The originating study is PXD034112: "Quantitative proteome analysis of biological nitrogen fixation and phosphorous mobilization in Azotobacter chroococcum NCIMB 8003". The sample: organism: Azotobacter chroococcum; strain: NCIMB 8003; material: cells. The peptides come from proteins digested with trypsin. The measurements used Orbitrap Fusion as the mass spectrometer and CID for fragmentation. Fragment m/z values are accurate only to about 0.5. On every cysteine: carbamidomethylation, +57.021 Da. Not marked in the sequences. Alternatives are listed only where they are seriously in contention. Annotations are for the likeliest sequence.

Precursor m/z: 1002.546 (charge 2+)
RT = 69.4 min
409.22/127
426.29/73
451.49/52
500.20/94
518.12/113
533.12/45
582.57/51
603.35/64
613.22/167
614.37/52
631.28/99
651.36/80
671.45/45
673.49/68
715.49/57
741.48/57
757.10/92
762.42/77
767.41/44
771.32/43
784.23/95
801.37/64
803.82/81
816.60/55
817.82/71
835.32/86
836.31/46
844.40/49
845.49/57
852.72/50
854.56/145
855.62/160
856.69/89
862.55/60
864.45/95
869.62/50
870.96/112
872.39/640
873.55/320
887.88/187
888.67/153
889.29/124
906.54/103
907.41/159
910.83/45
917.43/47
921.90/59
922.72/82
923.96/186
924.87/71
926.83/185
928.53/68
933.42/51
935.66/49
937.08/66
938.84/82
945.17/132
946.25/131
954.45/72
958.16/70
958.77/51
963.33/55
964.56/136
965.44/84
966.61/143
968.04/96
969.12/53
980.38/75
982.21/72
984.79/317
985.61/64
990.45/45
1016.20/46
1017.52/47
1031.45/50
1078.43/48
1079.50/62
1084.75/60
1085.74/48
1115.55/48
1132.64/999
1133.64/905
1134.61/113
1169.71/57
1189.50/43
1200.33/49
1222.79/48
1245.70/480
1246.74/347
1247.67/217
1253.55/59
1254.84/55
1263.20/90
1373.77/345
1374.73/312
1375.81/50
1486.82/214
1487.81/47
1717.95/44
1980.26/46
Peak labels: b6-H2O at 500.20, b6 at 518.12, a7 at 603.35, b7-H2O at 613.22, b7-H2O isotope at 614.37, b7 at 631.28, y5 at 651.36, b8-H2O at 741.48, y7 at 835.32, y7 isotope at 836.31, b9-H2O at 854.56, b9 at 872.39, b9 isotope at 873.55, y16++ at 887.88, y8 at 906.54, y17++ at 923.96, y9-H2O at 1017.52, y10-NH3 at 1115.55, y10 at 1132.64, y10 isotope at 1133.64, b12 at 1169.71, y11 at 1245.70, y11 isotope at 1246.74, y12 at 1373.77, y12 isotope at 1374.73, y13 at 1486.82, y13 isotope at 1487.81, y15 at 1717.95
Best match: SAAGCAIKLPEAAIAEYLR - 0.99
Formula: C88H146N24O27S; Monoisotopic mass: 2003.0510 Da; Explained intensity: 52%; Residues the ladder does not order: S1-A2, C5-A6, P10-E11, A13-I14, A15-R19